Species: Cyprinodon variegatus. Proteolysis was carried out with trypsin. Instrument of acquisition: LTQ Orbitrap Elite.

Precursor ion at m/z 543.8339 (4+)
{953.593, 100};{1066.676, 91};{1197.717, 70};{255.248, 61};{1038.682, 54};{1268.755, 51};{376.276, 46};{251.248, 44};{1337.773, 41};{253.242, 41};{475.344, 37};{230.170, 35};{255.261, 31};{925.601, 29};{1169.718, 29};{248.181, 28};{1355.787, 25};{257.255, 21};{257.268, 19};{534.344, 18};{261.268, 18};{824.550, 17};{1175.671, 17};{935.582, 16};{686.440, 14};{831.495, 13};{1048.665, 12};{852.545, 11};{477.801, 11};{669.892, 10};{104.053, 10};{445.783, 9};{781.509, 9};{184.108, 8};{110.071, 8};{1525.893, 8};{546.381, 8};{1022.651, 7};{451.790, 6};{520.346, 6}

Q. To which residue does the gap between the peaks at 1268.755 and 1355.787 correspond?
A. The two peaks differ by 87.032; this matches serine (S), residue mass 87.032.

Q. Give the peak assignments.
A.
ion	m/z
immonium M	104.053
immonium H	110.071
intact tag	230.170
y1	376.276
y2	475.344
y3	546.381
y5-H2O	686.440
b3	781.509
a4	824.550
b4	852.545
a5	925.601
b5-H2O	935.582
b5	953.593
a6	1038.682
b6-H2O	1048.665
b6	1066.676
a7	1169.718
b7	1197.717
b8	1268.755
b9-H2O	1337.773
b9	1355.787
b11	1525.893

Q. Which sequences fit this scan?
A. {"(+229.16)-K(+229.16)HGATIMASLGTAVK(+229.16)": 0.99}

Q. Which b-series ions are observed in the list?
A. b3, b4, b5, b6, b7, b8, b9 and b11.

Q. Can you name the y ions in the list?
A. y1, y2 and y3.

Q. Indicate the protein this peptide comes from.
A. Hemoglobin subunit alpha-B-like (A0A3Q2FW46), residues 59 to 73.

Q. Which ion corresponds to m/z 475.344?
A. What appears at m/z 475.344 is y2, namely the last 2 residues (VK), charge 1+.